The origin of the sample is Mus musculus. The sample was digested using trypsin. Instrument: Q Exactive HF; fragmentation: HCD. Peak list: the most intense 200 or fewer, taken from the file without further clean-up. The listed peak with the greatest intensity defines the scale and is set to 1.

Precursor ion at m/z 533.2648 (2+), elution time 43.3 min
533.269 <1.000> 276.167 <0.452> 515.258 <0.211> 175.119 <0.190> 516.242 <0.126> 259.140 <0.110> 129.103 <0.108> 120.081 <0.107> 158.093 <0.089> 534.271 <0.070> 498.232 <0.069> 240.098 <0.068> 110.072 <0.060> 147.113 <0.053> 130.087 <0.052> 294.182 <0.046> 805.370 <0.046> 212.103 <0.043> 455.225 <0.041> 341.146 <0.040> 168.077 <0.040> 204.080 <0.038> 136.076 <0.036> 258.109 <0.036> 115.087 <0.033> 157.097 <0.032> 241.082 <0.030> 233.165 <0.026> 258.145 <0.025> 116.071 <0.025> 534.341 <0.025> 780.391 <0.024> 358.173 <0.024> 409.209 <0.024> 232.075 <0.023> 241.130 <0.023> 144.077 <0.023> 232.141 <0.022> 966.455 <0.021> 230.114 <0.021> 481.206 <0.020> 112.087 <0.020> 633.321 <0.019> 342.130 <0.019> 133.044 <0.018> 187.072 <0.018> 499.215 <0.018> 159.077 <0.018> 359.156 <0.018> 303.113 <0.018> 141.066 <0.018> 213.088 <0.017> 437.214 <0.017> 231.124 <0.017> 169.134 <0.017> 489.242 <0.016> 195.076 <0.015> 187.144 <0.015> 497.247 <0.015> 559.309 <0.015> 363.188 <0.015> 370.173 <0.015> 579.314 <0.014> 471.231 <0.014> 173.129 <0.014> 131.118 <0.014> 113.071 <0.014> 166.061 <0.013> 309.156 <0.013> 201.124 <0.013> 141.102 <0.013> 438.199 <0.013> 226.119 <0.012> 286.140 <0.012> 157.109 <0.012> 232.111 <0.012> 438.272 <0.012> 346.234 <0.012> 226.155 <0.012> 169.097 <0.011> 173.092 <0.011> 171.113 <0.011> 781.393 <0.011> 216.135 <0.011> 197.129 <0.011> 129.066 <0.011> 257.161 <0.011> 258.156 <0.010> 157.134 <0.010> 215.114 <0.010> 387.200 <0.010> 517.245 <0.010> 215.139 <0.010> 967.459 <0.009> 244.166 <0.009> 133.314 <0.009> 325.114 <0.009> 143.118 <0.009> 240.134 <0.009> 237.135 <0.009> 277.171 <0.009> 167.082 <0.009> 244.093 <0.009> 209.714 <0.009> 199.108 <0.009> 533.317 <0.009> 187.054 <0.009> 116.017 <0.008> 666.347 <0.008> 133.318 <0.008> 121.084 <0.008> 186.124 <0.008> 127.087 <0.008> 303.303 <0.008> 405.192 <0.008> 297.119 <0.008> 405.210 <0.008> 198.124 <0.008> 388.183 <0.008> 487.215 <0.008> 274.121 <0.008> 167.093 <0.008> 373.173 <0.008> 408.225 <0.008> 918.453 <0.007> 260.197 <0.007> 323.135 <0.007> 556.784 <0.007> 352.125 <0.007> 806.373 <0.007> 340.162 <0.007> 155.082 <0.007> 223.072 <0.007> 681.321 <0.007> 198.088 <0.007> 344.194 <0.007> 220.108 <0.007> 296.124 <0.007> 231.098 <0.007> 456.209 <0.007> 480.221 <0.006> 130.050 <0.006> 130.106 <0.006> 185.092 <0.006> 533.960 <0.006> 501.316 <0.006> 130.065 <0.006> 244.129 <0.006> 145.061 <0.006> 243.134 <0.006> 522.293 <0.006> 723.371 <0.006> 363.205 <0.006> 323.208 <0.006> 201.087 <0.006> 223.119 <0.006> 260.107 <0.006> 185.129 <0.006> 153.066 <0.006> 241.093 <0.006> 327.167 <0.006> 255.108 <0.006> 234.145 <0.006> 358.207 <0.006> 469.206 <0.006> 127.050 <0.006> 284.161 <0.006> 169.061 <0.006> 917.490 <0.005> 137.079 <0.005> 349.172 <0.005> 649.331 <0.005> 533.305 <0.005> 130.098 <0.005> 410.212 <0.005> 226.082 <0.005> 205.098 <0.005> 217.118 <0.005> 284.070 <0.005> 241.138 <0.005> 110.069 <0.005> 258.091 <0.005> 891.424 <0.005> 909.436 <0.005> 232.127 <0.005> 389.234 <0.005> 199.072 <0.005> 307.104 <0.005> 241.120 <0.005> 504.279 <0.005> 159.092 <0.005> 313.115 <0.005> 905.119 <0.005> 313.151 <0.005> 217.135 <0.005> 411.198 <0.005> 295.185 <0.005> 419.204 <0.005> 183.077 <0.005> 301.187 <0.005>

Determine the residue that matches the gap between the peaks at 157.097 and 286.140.
It works out to 129.043, which fits glutamate (E) (residue mass 129.043).

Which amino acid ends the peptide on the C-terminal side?
The residue is lysine (K).

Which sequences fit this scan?
VGEGGSGIDFK
Confidence: confident

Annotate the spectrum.
120.08 (F immonium) | 121.08 (F immonium 13C) | 129.10 (a2) | 130.09 (y1-NH3) | 147.11 (y1) | 157.10 (b2) | 258.15 (a3) | 286.14 (b3) | 294.18 (y2) | 295.19 (y2 13C) | 409.21 (y3) | 410.21 (y3 13C) | 469.21 (b6-H2O) | 487.22 (b6) | 504.28 (y4-H2O) | 522.29 (y4) | 533.27 (parent++) | 579.31 (y5) | 666.35 (y6) | 723.37 (y7) | 780.39 (y8) | 781.39 (y8 13C) | 891.42 (y9-H2O) | 909.44 (y9) | 966.46 (y10) | 967.46 (y10 13C)